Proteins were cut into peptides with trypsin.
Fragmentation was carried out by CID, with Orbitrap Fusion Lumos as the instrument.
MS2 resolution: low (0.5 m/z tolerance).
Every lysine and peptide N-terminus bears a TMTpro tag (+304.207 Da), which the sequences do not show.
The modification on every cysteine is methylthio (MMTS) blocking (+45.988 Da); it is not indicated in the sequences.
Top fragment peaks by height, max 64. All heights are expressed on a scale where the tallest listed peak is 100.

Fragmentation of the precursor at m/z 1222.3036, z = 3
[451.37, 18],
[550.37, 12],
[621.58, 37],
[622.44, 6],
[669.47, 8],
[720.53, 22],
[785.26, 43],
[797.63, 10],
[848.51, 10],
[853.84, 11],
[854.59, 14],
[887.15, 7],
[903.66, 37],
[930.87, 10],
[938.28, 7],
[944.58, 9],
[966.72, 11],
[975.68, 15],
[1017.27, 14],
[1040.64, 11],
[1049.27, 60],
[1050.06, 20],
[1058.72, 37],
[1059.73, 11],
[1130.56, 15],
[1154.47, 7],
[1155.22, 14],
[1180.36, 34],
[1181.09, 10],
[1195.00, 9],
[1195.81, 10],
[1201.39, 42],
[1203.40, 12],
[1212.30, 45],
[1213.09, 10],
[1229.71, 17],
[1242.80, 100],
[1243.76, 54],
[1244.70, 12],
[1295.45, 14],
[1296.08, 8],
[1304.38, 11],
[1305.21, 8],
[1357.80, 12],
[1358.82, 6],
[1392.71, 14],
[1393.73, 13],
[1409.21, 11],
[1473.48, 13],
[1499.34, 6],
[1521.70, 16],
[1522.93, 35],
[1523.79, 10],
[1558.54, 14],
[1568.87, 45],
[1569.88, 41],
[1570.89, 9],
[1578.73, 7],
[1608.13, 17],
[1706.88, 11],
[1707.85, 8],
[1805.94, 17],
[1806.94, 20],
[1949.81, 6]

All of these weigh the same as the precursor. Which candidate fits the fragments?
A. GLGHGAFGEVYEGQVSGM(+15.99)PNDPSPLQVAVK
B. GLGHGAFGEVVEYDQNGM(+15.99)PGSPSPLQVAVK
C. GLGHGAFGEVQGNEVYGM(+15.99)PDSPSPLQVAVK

A
Matching the b and y ions to the spectrum gives 35 for A, 19 for B and 21 for C.

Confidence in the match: firm, 99%
Fragment ions:
1242.80 → y(9)+
1049.27 → b(18)++
1243.76 → y(9)+ iso1
1212.30 → b(21)++
1568.87 → y(12)+
785.26 → y(12)++
1569.88 → y(12)+ iso1
1058.72 → y(7)+
621.58 → y(3)+
903.66 → b(15)++
1522.93 → b(27)++
720.53 → y(4)+
1806.94 → b(15)+ iso1
451.37 → y(1)+
1805.94 → b(15)+
1229.71 → b(10)+
1608.13 → b(29)++
1521.70 → b(12)+
975.68 → b(17)++
1130.56 → b(9)+
1392.71 → b(11)+
1558.54 → b(28)++ or y(27)-H2O++
1473.48 → b(26)++
1393.73 → b(11)+ iso1
550.37 → y(2)+
1357.80 → y(10)+
1304.38 → b(23)++
1409.21 → b(25)++
1059.73 → y(7)+ iso1
853.84 → b(14)++
1706.88 → b(14)+
966.72 → b(17)-H2O++
848.51 → y(5)+
930.87 → y(15)++
797.63 → b(6)+
944.58 → b(7)+
1707.85 → b(14)+ iso1
669.47 → b(4)+
1578.73 → b(13)+
887.15 → y(14)++
938.28 → b(16)-H2O++
1154.47 → b(20)++
1949.81 → b(17)+
1358.82 → y(10)+ iso1
622.44 → y(3)+ iso1